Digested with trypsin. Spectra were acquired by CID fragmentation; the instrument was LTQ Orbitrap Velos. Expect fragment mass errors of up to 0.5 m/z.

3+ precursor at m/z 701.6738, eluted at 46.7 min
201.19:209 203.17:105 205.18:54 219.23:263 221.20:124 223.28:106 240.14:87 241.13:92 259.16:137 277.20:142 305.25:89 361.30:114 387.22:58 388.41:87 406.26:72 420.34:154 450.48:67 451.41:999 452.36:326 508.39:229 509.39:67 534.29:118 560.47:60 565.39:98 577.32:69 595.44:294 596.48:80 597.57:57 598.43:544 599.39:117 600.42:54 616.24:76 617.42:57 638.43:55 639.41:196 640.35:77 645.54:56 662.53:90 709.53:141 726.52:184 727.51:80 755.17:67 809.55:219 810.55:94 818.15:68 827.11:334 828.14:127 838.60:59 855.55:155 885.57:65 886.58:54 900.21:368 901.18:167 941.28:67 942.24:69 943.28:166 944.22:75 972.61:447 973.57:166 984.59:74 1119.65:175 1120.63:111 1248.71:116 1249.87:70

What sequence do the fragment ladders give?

The neutral mass of the precursor (m/z 701.6738, 3+) is 2102.000 Da.

y series | from C-terminus | start H2O + H+ (19.018):
y1 451.41: +432.39 = K(+304.21)
y2 598.43: +147.02 = perhaps F, or M(+15.99)
y3 726.52: +128.09 = Q
y4 855.55: +129.03 = E
y5 984.59: +129.04 = E
Mass difference, last y ion to MH+: 1118.42 = a gap that this step does not resolve

b ladder from the N-terminus, baseline proton = 1.007:
b2 565.39: +564.38 = possibly E + M, or F + L/I, or L/I + M(+15.99), or P + Y, after taking off the terminal +304.21 (order not shown)
b4 809.55: +244.16 = possibly D + E, or F + P, or L/I + M, or M(+15.99) + P (order not shown)
b5 972.61: +163.06 = Y
b6 1119.65: +147.04 = F
b7 1248.71: +129.06 = E

Together the steps give (564.38 Da)(244.16 Da)YFEEQ(147.02 Da)K(+304.21), with each open stretch written as its mass.

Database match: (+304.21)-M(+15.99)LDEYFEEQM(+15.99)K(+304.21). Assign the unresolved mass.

564.38 = (+304.21)-M(+15.99)L (calculated 564.325)
244.16 = DE (calculated 244.070)
147.02 = M(+15.99) (calculated 147.035)
Its calculated mass is 2102.016 Da, and the precursor gives 2102.000.

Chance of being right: 90%
Annotated peaks: y1 at 451.41, b6(2+) at 560.47, b2 at 565.39, y2 at 598.43, y2 M+1 at 599.39, b3-H2O at 662.53, y3-NH3 at 709.53, y3 at 726.52, y3 M+1 at 727.51, b4 at 809.55, b4 M+1 at 810.55, b10(2+) at 827.11, y4-NH3 at 838.60, y4 at 855.55, b5 at 972.61, b5 M+1 at 973.57, y5 at 984.59, b6 at 1119.65, b6 M+1 at 1120.63, b7 at 1248.71, b7 M+1 at 1249.87